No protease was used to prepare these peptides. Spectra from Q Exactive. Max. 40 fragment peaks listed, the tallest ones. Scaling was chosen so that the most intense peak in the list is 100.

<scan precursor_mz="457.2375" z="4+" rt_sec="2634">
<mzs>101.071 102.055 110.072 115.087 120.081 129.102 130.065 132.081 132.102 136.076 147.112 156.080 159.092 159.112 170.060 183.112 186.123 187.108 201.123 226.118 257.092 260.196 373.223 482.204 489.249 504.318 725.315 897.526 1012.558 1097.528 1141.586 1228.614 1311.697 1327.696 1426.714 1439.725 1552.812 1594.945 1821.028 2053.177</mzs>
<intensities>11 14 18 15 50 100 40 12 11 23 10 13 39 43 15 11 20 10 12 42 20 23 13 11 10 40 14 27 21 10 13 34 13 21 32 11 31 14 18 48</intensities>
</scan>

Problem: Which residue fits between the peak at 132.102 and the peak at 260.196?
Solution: The spacing of 128.094 matches lysine (K), whose residue mass is 128.095.

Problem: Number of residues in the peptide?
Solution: Residue count: 16.

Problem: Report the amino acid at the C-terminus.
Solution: L/I = leucine or isoleucine.

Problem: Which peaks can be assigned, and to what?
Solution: y1 132.102, y2 260.196, y4 504.318, y8 897.526, y9 1012.558, y10 1141.586, y11 1228.614, y12 1327.696, y14 1552.812, b4-NH3 482.204, int PFK 373.223, Imm-Q 101.071, Imm-E 102.055, Imm-H 110.072, Imm-F 120.081, Imm-W 159.092

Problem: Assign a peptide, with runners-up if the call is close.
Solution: WSPQVSEDGKAHPFKI, 0.99

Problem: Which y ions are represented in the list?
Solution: y1, y2, y4, y8, y9, y10, y11, y12 and y14.

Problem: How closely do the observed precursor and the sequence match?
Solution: Compared with the calculated m/z (457.2362), the error amounts to +2.7 ppm.

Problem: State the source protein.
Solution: PDZ and LIM domain protein 3 (Pdlim3, O70209), residues 88 to 103.

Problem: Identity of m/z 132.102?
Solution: That's y1 at m/z 132.102, in other words the last residue (I), charge 1+.